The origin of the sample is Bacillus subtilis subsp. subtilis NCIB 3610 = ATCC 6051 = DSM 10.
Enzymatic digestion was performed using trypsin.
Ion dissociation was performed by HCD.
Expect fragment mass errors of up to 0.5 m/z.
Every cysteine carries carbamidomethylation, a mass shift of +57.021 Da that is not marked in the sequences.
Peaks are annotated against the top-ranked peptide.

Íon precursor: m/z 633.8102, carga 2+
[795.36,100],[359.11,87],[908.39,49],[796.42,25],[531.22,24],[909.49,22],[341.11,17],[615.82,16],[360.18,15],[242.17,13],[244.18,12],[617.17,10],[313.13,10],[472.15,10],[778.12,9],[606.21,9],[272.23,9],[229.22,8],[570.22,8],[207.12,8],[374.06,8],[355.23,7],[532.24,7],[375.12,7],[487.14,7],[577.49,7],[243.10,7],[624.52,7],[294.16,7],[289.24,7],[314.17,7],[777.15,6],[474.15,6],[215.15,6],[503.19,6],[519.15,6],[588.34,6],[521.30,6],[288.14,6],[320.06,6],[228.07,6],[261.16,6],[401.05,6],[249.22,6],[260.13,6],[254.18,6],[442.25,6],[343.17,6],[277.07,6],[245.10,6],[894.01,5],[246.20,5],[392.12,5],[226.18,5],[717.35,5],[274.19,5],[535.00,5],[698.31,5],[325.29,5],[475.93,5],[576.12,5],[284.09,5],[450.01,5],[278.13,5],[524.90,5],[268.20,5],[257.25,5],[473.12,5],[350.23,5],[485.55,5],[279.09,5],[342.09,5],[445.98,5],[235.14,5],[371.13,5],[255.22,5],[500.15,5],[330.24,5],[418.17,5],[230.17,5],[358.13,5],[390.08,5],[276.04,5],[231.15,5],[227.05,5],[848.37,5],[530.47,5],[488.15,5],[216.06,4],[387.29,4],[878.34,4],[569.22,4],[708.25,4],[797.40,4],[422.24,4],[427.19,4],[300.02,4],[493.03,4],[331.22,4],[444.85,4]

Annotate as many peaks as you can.
y4 474.15, y5 +G 531.22, y7 +YT 795.36, y8 +L 908.39, b4 472.15, y2-H2O 228.07, b3-H2O 341.11, b5-H2O 617.17, b3 or y3 359.11, y5 M+1 532.24, y7 M+1 796.42, y8 M+1 909.49

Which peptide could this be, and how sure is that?
1. DGWLYTGDLAR | near certain, 99%

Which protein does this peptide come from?
Long-chain-fatty-acid--CoA ligase (lcfB, O07610), residues 389 to 399.

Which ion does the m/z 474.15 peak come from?
The signal at m/z 474.15 is annotated y4: the last 4 residues (DLAR), charge 1+.

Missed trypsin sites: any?
No, none.